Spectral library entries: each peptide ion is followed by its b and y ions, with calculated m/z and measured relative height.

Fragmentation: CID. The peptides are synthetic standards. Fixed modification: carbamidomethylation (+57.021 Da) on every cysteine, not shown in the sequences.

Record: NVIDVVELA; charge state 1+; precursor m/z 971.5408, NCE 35
- 442.230 | 2 b4;
- 541.298 | 9 b5;
- 640.366 | 13 b6;
- 645.345 | 1 y6;
- 758.429 | 1 y7;
- 769.409 | 32 b7;
- 882.493 | 100 b8

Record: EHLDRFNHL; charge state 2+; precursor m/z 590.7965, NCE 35
- 267.109 | 10 b2;
- 269.161 | 10 y2;
- 380.193 | 6 b3;
- 401.204 | 4 y6++;
- 456.720 | 2 b7++;
- 457.746 | 6 y7++;
- 495.220 | 21 b4;
- 525.249 | 92 b8++;
- 526.275 | 100 y8++;
- 686.373 | 21 y5;
- 798.389 | 2 b6;
- 801.400 | 12 y6;
- 912.432 | 15 b7;
- 914.484 | 27 y7

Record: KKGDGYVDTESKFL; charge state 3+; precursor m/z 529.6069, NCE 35
- 215.126 | 2 b4++;
- 243.637 | 1 b5++;
- 257.197 | 1 b2;
- 279.170 | 11 y2;
- 325.169 | 5 b6++;
- 362.697 | 15 y6++;
- 374.703 | 38 b7++;
- 407.265 | 7 y3;
- 420.211 | 8 y7++;
- 429.246 | 6 b4;
- 432.217 | 63 b8++;
- 469.745 | 6 y8++;
- 482.740 | 25 b9++;
- 486.267 | 11 b5;
- 494.297 | 38 y4;
- 547.262 | 37 b10++;
- 551.277 | 1 y9++;
- 579.787 | 5 y10++;
- 590.778 | 5 b11++;
- 623.340 | 28 y5;
- 637.301 | 2 y11++;
- 649.330 | 24 b6;
- 654.825 | 58 b12++;
- 665.812 | 2 y12++;
- 724.388 | 33 y6;
- 728.359 | 100 b13++;
- 729.859 | 21 y13++;
- 748.399 | 26 b7;
- 839.415 | 42 y7;
- 863.426 | 10 b8;
- 938.483 | 2 y8

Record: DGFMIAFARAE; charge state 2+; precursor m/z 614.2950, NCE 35
- 219.098 | 13 y2;
- 320.124 | 18 b3;
- 375.199 | 33 y3;
- 446.236 | 36 y4;
- 451.165 | 22 b4;
- 454.737 | 3 y8++;
- 505.250 | 23 b9++;
- 528.271 | 4 y9++;
- 540.768 | 17 b10++;
- 556.781 | 2 y10++;
- 564.249 | 55 b5;
- 593.304 | 49 y5;
- 635.286 | 30 b6;
- 664.341 | 100 y6;
- 777.425 | 35 y7;
- 782.354 | 24 b7;
- 853.391 | 26 b8;
- 908.466 | 19 y8;
- 1009.492 | 44 b9;
- 1080.530 | 18 b10